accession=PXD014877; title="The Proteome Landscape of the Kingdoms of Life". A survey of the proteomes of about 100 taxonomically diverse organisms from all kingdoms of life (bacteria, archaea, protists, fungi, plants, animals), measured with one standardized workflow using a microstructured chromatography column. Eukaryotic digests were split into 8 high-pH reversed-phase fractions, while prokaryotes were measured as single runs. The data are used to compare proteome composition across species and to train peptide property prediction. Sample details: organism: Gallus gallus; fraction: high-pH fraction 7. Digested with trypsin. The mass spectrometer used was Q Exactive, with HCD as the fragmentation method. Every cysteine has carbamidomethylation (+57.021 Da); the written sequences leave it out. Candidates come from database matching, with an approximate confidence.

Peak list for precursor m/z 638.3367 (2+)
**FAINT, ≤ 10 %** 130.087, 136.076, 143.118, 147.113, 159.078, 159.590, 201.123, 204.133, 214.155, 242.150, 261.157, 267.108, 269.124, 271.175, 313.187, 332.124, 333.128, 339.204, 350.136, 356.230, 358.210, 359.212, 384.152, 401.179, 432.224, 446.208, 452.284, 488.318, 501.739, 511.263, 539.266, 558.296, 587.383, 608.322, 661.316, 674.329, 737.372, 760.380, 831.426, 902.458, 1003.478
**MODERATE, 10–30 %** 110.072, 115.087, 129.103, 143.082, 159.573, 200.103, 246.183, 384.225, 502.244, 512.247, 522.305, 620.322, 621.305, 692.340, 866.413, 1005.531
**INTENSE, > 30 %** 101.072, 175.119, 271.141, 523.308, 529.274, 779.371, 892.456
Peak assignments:
- 147.113: y(1)
- 261.157: y(2)
- 432.224: y(4)
- 529.274: y(5)
- 692.340: y(6)
- 779.371: y(7)
- 892.456: y(8)
- 1005.531: y(9)
- 143.082: b(2)
- 271.141: b(3)
- 384.225: b(4)
- 129.103: y(1)-H2O
- 130.087: y(1)-NH3
- 512.247: y(5)-NH3
- 558.296: y(10)-H2O++
- 115.087: a(2)
- 356.230: a(4)
- 200.103: int(AQ)
- 201.123: int(LS)
- 214.155: int(QL-CO)
- 242.150: int(QL)
- 269.124: int(PGN)
- 313.187: int(AQL)
- 101.072: imm. Q
- 136.076: imm. Y
Best candidate: AAQLLSYPGNNK
Confidence: 0.99
PTMs: none; Molecular formula: C56H90N16O18; Monoisotopic mass: 1274.6619 Da; Precursor error: -2.4 ppm; Intensity explained: 56%; Backbone bonds with an ion: 9 of 11; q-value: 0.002; Organism: Gallus gallus; Cleavage: one end was not made by the enzyme